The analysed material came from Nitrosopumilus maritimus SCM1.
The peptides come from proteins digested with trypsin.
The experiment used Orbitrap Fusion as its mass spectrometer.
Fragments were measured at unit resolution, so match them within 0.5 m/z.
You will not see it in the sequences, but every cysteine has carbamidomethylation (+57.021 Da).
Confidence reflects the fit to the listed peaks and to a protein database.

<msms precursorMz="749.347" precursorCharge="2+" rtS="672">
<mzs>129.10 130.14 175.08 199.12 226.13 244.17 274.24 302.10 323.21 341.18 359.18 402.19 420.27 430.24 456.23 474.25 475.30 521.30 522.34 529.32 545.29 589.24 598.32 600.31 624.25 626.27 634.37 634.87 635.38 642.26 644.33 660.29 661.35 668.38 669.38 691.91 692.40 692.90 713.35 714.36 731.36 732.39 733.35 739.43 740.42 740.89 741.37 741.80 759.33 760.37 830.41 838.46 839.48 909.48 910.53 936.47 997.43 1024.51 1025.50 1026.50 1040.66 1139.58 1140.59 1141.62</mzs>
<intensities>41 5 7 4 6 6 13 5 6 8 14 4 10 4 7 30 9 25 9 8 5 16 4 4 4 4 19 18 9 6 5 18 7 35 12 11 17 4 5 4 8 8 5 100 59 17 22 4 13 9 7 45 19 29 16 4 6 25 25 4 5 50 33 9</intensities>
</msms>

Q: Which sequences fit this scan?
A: DDKDDAVAFTGTSR (confidence 0.99)

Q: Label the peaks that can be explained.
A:
| m/z | ion |
|---|---|
| 175.08 | y1 |
| 420.27 | y4 |
| 521.30 | y5 |
| 668.38 | y6 |
| 739.43 | y7 |
| 838.46 | y8 |
| 909.48 | y9 |
| 1024.51 | y10 |
| 1139.58 | y11 |
| 634.37 | y12^2+ |
| 691.91 | y13^2+ |
| 359.18 | b3 |
| 474.25 | b4 |
| 589.24 | b5 |
| 660.29 | b6 |
| 759.33 | b7 |
| 830.41 | b8 |
| 244.17 | y2-H2O |
| 402.19 | y4-H2O |
| 341.18 | b3-H2O |
| 456.23 | b4-H2O |
| 642.26 | b6-H2O |
| 731.36 | a7 |
| 475.30 | b4 isotope |
| 522.34 | y5 isotope |
| 661.35 | b6 isotope |
| 669.38 | y6 isotope |
| 839.48 | y8 isotope |
| 910.53 | y9 isotope |
| 1140.59 | y11 isotope |

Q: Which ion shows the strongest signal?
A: For m/z 739.43, the assignment is y7: the last 7 residues (AFTGTSR), charge 1+.